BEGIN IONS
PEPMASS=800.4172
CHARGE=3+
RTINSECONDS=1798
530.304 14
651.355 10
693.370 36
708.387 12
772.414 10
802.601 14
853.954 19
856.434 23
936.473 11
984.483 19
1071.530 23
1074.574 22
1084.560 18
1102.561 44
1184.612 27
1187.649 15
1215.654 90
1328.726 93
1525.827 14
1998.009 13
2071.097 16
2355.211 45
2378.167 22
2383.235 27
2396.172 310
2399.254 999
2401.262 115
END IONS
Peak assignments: y6 = 530.304 | y7 = 693.370 | y8 = 856.434 | y9 = 984.483 | y10 = 1071.530 | y11 = 1184.612 | b10 = 1102.561 | b11 = 1215.654 | b12 = 1328.726 | b13++ = 708.387 | b14++ = 772.414 | b15++ = 853.954 | b18 = 1998.009 | b10-H2O = 1084.560 | b14-H2O = 1525.827 | a10 = 1074.574 | a11 = 1187.649 | precursor = 2399.254
Possible identities:
  TPEPRPSLSHLLSQYYGAGVAR 90%
Elemental formula: C107H167N31O32; Theoretical neutral mass: 2398.2393 Da; Intensity explained: 72%; Protein: N-acetylmuramoyl-L-alanine amidase (PGLYRP2, Q96PD5); Species: Homo sapiens; Neutral mass: 2398.230 Da

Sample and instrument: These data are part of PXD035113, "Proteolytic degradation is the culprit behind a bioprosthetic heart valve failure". The sample derives from Homo sapiens. Protease used: trypsin. What were the spectra measured on? maXis.